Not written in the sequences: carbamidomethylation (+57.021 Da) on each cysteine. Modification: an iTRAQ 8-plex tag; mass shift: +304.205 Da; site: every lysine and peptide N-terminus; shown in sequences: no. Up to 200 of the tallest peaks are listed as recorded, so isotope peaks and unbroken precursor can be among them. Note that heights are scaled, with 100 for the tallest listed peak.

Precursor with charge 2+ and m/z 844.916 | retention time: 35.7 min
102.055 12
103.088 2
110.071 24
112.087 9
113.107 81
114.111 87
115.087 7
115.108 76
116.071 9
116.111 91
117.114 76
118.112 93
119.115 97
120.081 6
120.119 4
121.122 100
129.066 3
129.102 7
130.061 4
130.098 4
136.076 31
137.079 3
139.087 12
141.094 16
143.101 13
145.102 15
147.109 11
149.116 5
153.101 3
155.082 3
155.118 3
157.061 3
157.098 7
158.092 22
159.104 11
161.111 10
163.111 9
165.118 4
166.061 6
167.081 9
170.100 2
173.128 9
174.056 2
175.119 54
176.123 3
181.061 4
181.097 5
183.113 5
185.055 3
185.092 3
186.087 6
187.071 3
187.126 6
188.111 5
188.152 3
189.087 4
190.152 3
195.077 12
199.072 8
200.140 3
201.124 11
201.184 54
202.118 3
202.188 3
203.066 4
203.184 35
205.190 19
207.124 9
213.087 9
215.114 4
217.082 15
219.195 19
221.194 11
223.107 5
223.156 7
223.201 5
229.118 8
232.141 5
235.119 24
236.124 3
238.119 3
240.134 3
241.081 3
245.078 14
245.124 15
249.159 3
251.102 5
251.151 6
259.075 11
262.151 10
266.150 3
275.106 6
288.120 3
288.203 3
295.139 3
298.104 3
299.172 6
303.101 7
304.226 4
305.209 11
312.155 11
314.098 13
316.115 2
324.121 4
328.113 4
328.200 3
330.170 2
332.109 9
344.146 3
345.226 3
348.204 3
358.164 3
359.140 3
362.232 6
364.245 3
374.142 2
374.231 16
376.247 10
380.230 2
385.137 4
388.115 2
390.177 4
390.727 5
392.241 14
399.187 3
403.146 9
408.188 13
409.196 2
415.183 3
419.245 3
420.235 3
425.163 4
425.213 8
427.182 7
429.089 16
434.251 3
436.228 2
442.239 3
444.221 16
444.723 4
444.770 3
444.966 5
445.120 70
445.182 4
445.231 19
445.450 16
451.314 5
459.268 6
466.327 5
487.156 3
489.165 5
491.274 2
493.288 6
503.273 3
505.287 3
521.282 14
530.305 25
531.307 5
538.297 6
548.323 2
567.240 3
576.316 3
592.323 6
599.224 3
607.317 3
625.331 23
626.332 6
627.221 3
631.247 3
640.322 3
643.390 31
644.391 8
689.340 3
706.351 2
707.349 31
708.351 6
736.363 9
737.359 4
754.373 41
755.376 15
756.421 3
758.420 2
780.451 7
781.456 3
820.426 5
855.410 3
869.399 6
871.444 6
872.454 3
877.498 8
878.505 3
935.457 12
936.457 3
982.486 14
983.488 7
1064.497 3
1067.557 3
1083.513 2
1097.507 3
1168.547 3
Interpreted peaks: y1 +R at 175.119 | y2 +S at 262.151 | y3 +Y at 425.213 | y4 +L at 538.297 | y5 +S at 625.331 | y6 +E at 754.373 | y7 +D at 869.399 | y8 +I at 982.486 | y9 +D at 1097.507 | y10 +A at 1168.547 | b1 +S at 392.241 | b2 +E at 521.282 | b3 +A at 592.323 | b4 +D at 707.349 | b5 +I at 820.426 | b6 +D at 935.457 | b7 +E at 1064.497 | y1-NH3 at 158.092 | y2-NH3 at 245.124 | y3-NH3 at 408.188 | y5-H2O at 607.317 | y6-H2O at 736.363 | b2-H2O at 503.273 | b4-H2O at 689.340 | a1 at 364.245 | a2 at 493.288 | internal EAD-H2O at 298.104 | internal ESL-H2O at 312.155 | internal DES-H2O at 314.098 | internal EAD at 316.115 | internal ESL at 330.170 | internal DES at 332.109 | internal DID at 344.146 | internal IDE at 358.164 | internal ADID at 415.183 | imm(E) at 102.055 | imm(R-NH3) at 112.087 | imm(Y) at 136.076 | intact tag at 305.209 | reporter at 113.107 | reporter at 114.111 | reporter at 115.108 | reporter at 116.111 | reporter at 117.114 | reporter at 118.112 | reporter at 119.115 | reporter at 120.119 | reporter at 121.122 | imm(Y) iso1 at 137.079 | y1 iso1 at 176.123 | y3-NH3 iso1 at 409.196 | y5 iso1 at 626.332 | b4 iso1 at 708.351 | y6-H2O iso1 at 737.359 | y6 iso1 at 755.376 | b6 iso1 at 936.457 | y8 iso1 at 983.488
Peptide call: SEADIDESLYSR 99%
Chemical formula: C64[13C]7H113N18[15N]O28
Theoretical neutral mass: 1687.8208 Da
Share of listed intensity explained: 53%
Cleavages seen: 11 of 11
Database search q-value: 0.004
Protein: Ubiquitin-like modifier-activating enzyme 1 (Uba1, Q5U300)
Observed mass: 1687.817 Da
Specificity: one end was not made by the enzyme

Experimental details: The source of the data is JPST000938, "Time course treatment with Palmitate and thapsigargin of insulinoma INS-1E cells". The specimen is from Rattus rattus. Sample details: material: INS-1E insulinoma cells; strain: INS-1E. Proteolysis: trypsin. The measurements used LTQ Orbitrap Velos as the mass spectrometer and HCD for fragmentation.